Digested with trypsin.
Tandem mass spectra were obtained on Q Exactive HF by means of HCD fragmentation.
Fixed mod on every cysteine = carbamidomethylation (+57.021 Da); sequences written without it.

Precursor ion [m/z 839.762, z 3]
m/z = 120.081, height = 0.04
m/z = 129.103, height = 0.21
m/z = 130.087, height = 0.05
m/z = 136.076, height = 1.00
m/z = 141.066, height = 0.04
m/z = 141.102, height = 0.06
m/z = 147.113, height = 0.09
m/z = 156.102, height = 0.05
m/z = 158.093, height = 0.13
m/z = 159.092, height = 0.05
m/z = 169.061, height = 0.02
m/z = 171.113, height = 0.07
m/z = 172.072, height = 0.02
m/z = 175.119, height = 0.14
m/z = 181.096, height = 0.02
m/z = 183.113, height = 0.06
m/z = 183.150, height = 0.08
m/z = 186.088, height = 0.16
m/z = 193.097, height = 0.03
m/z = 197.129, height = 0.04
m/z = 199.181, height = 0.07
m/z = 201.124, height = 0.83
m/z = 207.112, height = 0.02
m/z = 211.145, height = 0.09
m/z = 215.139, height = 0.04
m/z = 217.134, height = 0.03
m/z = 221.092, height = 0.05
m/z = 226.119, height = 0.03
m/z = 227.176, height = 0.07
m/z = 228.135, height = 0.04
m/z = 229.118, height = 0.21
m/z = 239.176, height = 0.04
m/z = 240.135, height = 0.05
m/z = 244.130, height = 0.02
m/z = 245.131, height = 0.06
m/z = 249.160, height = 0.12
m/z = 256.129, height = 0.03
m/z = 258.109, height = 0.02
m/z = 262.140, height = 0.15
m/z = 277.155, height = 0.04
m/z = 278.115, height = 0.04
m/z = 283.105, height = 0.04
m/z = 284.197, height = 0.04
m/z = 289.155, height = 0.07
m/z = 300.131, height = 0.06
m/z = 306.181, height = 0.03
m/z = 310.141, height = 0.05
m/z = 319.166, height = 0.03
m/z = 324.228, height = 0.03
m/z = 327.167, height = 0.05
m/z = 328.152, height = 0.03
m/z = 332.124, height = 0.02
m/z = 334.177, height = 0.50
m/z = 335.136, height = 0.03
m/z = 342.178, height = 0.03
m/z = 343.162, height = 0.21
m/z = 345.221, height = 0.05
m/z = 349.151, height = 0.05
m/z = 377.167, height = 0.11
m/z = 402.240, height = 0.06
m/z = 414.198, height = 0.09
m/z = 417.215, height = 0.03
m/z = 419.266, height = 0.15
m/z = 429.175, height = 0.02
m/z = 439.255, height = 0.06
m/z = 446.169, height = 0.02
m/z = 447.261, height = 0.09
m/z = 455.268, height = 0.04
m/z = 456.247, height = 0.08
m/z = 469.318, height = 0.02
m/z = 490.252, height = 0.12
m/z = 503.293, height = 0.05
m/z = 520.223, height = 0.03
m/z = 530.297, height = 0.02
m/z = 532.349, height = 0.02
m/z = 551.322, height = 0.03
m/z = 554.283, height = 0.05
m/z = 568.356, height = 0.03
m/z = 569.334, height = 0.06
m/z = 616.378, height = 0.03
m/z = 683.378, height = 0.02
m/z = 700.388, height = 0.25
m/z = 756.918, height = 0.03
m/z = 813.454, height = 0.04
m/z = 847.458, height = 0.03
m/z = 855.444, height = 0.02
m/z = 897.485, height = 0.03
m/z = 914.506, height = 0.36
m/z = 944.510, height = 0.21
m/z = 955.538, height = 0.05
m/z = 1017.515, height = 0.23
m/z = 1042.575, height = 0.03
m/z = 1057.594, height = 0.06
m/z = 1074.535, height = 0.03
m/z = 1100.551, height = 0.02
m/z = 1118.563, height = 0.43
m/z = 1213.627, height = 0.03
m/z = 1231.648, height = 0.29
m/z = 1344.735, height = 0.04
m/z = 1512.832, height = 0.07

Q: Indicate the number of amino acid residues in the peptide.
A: 22 residues in total.

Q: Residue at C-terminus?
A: Lysine (K)

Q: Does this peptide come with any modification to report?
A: No, none.

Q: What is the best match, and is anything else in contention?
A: DINAYNGQEPTEKLPFPIIDDK
Assignment confidence: 99%

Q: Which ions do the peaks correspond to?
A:
  120.081 Imm-F
  129.103 y1-18
  130.087 y1-17
  136.076 Imm-Y
  147.113 y1
  201.124 a2
  229.118 b2
  244.130 y2-18
  262.140 y2
  300.131 int(NGQ)
  310.141 int(EPT-18)
  324.228 int(PII)
  328.152 int(EPT)
  335.136 int(YNG)
  343.162 b3
  349.151 int(NAY)
  377.167 y3
  414.198 b4
  429.175 int(NGQE)
  439.255 int(PIID)
  455.268 int(LPFP)
  456.247 int(PTEK)
  490.252 y4
  554.283 int(PIIDD)
  683.378 int(PFPIID)
  700.388 y6
  756.918 y13(2+)
  847.458 y7
  944.510 y8
  1057.594 y9
  1512.832 y13

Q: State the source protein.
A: Peroxiredoxin-6 (PRDX6, A0ABI7WE97), residues 107 to 128.